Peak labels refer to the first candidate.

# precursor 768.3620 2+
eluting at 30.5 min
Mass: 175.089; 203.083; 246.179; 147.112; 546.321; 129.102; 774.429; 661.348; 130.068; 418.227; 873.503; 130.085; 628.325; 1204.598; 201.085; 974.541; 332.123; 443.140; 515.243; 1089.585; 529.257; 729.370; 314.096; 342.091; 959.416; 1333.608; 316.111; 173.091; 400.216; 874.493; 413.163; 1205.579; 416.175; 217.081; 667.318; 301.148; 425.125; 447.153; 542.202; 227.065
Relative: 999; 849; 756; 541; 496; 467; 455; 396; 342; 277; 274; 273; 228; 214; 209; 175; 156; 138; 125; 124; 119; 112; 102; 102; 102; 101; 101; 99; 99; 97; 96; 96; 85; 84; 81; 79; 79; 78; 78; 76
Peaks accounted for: 129.102 [y1-18], 130.085 [y1-17], 147.112 [y1], 173.091 [AE-28 internal], 175.089 [a2], 201.085 [AE internal], 203.083 [b2], 217.081 [DT internal], 246.179 [y2], 301.148 [DKG internal], 316.111 [AED internal], 332.123 [b3], 400.216 [y4-18], 416.175 [DKGD internal], 418.227 [y4], 447.153 [b4], 546.321 [y5], 661.348 [y6], 667.318 [y12(2+)], 774.429 [y7], 873.503 [y8], 974.541 [y9], 1204.598 [y11]
Candidate: MAEDDTVIDKGDVK
Match probability: 0.99
PTMs: none | Molecular formula: C63H106N16O26S | Mass error: -5.9 ppm | Protein's organism: Nitrospira moscoviensis | Order not shown by the fragments: M1-A2, G11-D12

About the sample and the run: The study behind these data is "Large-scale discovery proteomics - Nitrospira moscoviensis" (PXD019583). Sample from Nitrospira moscoviensis. Experimental condition: run type: fraction series; strain: M-1; genome: NZ_CP011801.1; material: cells; medium: NOB mineral salts medium with nitrite; setting: membrane bioreactor, steady state; extract: soluble protein fraction, high pH reversed-phase fractionated; fraction: high pH fraction 1. The proteins were cleaved with trypsin. The mass spectrometer used for acquisition was Q Exactive.